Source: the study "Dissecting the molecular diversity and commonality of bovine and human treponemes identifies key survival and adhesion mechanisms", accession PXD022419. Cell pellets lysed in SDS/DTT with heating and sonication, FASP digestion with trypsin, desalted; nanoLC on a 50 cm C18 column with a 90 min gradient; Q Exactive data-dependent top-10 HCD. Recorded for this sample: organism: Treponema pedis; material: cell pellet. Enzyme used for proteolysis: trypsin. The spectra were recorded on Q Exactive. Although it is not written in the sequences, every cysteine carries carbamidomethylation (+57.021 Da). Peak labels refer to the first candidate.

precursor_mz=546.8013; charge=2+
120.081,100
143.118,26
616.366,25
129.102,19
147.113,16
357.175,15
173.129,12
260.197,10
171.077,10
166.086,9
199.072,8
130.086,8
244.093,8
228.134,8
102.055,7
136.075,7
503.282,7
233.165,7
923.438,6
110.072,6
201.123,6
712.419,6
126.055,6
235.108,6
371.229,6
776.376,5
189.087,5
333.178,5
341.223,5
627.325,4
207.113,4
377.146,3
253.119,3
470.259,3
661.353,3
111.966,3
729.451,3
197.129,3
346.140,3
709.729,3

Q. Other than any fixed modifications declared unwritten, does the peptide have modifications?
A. No, nothing to report.

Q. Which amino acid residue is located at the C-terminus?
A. K, lysine.

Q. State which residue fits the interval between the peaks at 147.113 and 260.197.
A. Taking the difference yields 113.084, in agreement with leucine or isoleucine (L/I), residue mass 113.084.

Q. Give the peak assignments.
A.
- 147.11: y1
- 260.20: y2
- 503.28: y4
- 616.37: y5
- 729.45: y6
- 129.10: y1-H2O
- 130.09: y1-NH3
- 371.23: y3-H2O
- 712.42: y6-NH3
- 199.07: b2-H2O
- 346.14: b3-H2O
- 102.06: a1
- 189.09: a2
- 207.11: int. SF-CO
- 228.13: int. LN
- 235.11: int. SF
- 244.09: int. NE
- 357.18: int. LNE
- 470.26: int. ILNE
- 120.08: Imm-F

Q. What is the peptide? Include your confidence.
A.
1. ESFILNELK, probability 99%

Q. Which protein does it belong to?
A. Alanine--tRNA ligase (alaS, S6A904, Treponema pedis), residues 354 to 362.